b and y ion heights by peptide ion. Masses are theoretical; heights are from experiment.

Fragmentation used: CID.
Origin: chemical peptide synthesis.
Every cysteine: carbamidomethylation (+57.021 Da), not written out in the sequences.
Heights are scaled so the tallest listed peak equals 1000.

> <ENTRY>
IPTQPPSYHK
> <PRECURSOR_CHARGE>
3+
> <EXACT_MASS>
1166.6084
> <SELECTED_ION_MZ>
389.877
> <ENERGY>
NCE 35
| mz | Abundance | assignment |
| :--- | :--- | :--- |
| 211.144 | 20 | b2 |
| 364.690 | 20 | y6++ |
| 440.250 | 10 | b4 |
| 479.243 | 50 | y8++ |
| 527.769 | 1000 | y9++ |
| 728.373 | 40 | y6 |

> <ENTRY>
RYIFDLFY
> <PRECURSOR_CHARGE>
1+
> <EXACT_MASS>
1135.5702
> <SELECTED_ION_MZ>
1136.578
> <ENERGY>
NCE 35
| mz | Abundance | assignment |
| :--- | :--- | :--- |
| 433.256 | 10 | b3 |
| 580.324 | 70 | b4 |
| 695.351 | 1000 | b5 |
| 808.435 | 60 | b6 |
| 955.504 | 130 | b7 |

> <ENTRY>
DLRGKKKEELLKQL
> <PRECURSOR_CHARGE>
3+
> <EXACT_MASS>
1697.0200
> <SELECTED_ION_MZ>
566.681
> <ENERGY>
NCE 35
| mz | Abundance | assignment |
| :--- | :--- | :--- |
| 229.118 | 11 | b2 |
| 260.160 | 57 | y2 |
| 349.719 | 34 | b6++ |
| 372.237 | 23 | y6++ |
| 385.219 | 23 | b3 |
| 388.255 | 34 | y3 |
| 413.767 | 136 | b7++ |
| 436.758 | 23 | y7++ |
| 442.241 | 23 | b4 |
| 478.288 | 80 | b8++ |
| 501.340 | 318 | y4 |
| 542.809 | 91 | b9++ |
| 570.336 | 23 | b5 |
| 599.351 | 136 | b10++ |
| 614.424 | 34 | y5 |
| 655.893 | 546 | b11++ |
| 657.411 | 45 | y11++ |
| 698.431 | 102 | b6 |
| 719.941 | 1000 | b12++ |
| 735.462 | 34 | y12++ |
| 743.466 | 45 | y6 |
| 783.970 | 193 | b13++ |
| 792.004 | 11 | y13++ |
| 872.509 | 68 | y7 |
| 1000.604 | 23 | y8 |

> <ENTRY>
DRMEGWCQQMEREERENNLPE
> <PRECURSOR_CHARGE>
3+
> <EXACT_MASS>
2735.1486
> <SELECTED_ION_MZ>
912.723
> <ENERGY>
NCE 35
| mz | Abundance | assignment |
| :--- | :--- | :--- |
| 532.218 | 207 | b4 |
| 643.310 | 345 | y10++ |
| 707.831 | 69 | y11++ |
| 773.352 | 34 | y12++ |
| 775.319 | 69 | b6 |
| 804.329 | 138 | b12++ |
| 837.381 | 103 | y13++ |
| 868.851 | 1000 | b13++ |
| 871.427 | 241 | y7 |
| 901.410 | 207 | y14++ |
| 933.372 | 241 | b14++ |
| 935.350 | 69 | b7 |
| 981.426 | 172 | y15++ |
| 1000.469 | 138 | y8 |
| 1011.422 | 69 | b15++ |
| 1063.408 | 34 | b8 |
| 1074.465 | 69 | y16++ |
| 1075.944 | 34 | b16++ |
| 1102.976 | 965 | y17++ |
| 1129.512 | 69 | y9 |
| 1167.497 | 276 | y18++ |
| 1191.467 | 34 | b9 |
| 1233.018 | 414 | y19++ |
| 1451.550 | 103 | b11 |

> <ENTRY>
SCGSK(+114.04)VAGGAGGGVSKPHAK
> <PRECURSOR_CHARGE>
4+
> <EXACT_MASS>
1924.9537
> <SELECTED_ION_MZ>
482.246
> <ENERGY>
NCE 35
| mz | Abundance | assignment |
| :--- | :--- | :--- |
| 248.070 | 50 | b2 |
| 355.865 | 20 | y12+++ |
| 367.169 | 80 | b6++ |
| 374.872 | 60 | y13+++ |
| 392.123 | 20 | b4 |
| 398.551 | 150 | y14+++ |
| 402.687 | 180 | b7++ |
| 431.198 | 20 | b8++ |
| 431.574 | 40 | y15+++ |
| 440.754 | 20 | y9++ |
| 452.262 | 10 | y4 |
| 459.709 | 10 | b9++ |
| 469.264 | 120 | y10++ |
| 495.227 | 10 | b10++ |
| 504.783 | 40 | y11++ |
| 512.286 | 30 | y16+++ |
| 524.591 | 10 | b17+++ |
| 533.294 | 230 | y12++ |
| 541.297 | 20 | y17+++ |
| 560.304 | 410 | y18+++ |
| 561.804 | 1000 | y13++ |
| 597.323 | 550 | y14++ |
| 634.261 | 20 | b5 |
| 646.857 | 50 | y15++ |
| 733.330 | 50 | b6 |
| 804.367 | 10 | b7 |

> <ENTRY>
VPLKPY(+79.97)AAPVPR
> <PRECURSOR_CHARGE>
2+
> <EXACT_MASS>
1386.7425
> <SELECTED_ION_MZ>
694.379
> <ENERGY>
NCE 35
| mz | Abundance | assignment |
| :--- | :--- | :--- |
| 272.172 | 80 | y2 |
| 310.213 | 70 | b3 |
| 438.307 | 170 | b4 |
| 468.293 | 50 | y4 |
| 475.728 | 160 | y8++ |
| 539.776 | 650 | y9++ |
| 596.318 | 70 | y10++ |
| 610.367 | 20 | y6 |
| 644.844 | 380 | y11++ |
| 853.397 | 30 | y7 |
| 920.464 | 40 | b8 |
| 950.450 | 1000 | y8 |
| 1078.545 | 50 | y9 |
| 1116.585 | 120 | b10 |
| 1191.629 | 30 | y10 |
| 1213.638 | 10 | b11 |

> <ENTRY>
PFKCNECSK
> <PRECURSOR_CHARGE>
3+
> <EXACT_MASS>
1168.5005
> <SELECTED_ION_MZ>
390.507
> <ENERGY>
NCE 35
| mz | Abundance | assignment |
| :--- | :--- | :--- |
| 147.113 | 30 | y1 |
| 234.145 | 30 | y2 |
| 245.128 | 50 | b2 |
| 262.113 | 20 | y4++ |
| 267.131 | 30 | b4++ |
| 319.134 | 20 | y5++ |
| 324.152 | 20 | b5++ |
| 373.223 | 310 | b3 |
| 394.175 | 10 | y3 |
| 463.197 | 220 | y7++ |
| 468.689 | 100 | b7++ |
| 512.205 | 60 | b8++ |
| 523.218 | 70 | y4 |
| 533.254 | 40 | b4 |
| 536.731 | 1000 | y8++ |
| 637.261 | 30 | y5 |
| 797.292 | 80 | y6 |

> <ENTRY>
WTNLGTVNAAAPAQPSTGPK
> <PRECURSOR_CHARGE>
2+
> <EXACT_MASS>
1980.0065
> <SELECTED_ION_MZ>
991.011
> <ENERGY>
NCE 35
| mz | Abundance | assignment |
| :--- | :--- | :--- |
| 402.177 | 20 | b3 |
| 515.261 | 20 | b4 |
| 586.320 | 230 | y6 |
| 673.330 | 10 | b6 |
| 714.378 | 30 | y7 |
| 772.399 | 40 | b7 |
| 785.415 | 20 | y8 |
| 847.447 | 30 | y18++ |
| 882.468 | 1000 | y9 |
| 886.442 | 20 | b8 |
| 897.971 | 10 | y19++ |
| 953.505 | 370 | y10 |
| 957.479 | 60 | b9 |
| 1024.542 | 260 | y11 |
| 1028.516 | 50 | b10 |
| 1095.579 | 120 | y12 |
| 1099.553 | 190 | b11 |
| 1209.622 | 330 | y13 |
| 1267.643 | 20 | b13 |
| 1308.691 | 80 | y14 |
| 1395.702 | 80 | b14 |
| 1409.738 | 40 | y15 |
| 1466.760 | 90 | y16 |
| 1579.786 | 10 | b16 |

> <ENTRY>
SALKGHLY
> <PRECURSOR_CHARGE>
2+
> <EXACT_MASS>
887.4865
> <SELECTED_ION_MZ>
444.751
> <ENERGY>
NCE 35
| mz | Abundance | assignment |
| :--- | :--- | :--- |
| 159.076 | 110 | b2 |
| 182.081 | 200 | y1 |
| 229.142 | 20 | b5++ |
| 272.160 | 70 | b3 |
| 295.165 | 440 | y2 |
| 297.672 | 180 | b6++ |
| 309.174 | 20 | y5++ |
| 354.214 | 580 | b7++ |
| 365.716 | 380 | y6++ |
| 400.255 | 40 | b4 |
| 401.235 | 90 | y7++ |
| 432.224 | 30 | y3 |
| 489.246 | 160 | y4 |
| 594.336 | 1000 | b6 |
| 617.341 | 220 | y5 |
| 707.420 | 220 | b7 |
| 730.425 | 240 | y6 |